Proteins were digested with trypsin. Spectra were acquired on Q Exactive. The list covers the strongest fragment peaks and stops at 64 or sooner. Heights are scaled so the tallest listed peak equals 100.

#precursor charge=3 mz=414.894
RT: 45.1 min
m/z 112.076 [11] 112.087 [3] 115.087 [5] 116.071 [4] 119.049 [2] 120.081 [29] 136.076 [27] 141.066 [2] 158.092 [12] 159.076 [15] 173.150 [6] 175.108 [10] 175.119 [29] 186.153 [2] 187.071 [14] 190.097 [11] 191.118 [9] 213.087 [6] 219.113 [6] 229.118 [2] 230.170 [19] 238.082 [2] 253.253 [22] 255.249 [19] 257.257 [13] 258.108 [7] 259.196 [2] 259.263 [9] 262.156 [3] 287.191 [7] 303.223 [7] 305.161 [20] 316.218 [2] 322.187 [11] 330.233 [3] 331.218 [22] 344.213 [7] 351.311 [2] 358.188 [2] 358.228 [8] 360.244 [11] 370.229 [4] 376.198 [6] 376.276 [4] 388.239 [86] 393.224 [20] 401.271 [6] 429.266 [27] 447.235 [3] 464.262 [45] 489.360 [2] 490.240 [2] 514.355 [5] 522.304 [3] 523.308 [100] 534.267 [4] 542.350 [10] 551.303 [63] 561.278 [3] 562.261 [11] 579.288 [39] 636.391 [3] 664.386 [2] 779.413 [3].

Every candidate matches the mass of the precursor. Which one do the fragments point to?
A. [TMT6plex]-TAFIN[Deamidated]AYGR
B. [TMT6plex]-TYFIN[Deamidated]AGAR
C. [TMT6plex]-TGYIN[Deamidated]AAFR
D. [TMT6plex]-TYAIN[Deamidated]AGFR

Choice C ([TMT6plex]-TGYIN[Deamidated]AAFR).

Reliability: very high, 99%
Assigned peaks: imm R-NH3 at 112.087; imm F at 120.081; imm Y at 136.076; y1-NH3 at 158.092; N[Deamidated]A-CO internal at 159.076; y1 at 175.119; N[Deamidated]A internal at 187.071; AF-CO internal at 191.118; AF internal at 219.113; IN[Deamidated] internal at 229.118; intact tag at 230.170; N[Deamidated]AA internal at 258.108; a1 at 303.223; y2-NH3 at 305.161; y2 at 322.187; b1 at 331.218; a2 at 360.244; b2-H2O at 370.229; y3-NH3 at 376.198; b2 at 388.239; y3 at 393.224; y4-NH3 at 447.235; y4 at 464.262; a3 at 523.308; b3 at 551.303; y5-NH3 at 562.261; y5 at 579.288; a4 at 636.391; b4 at 664.386; b5 at 779.413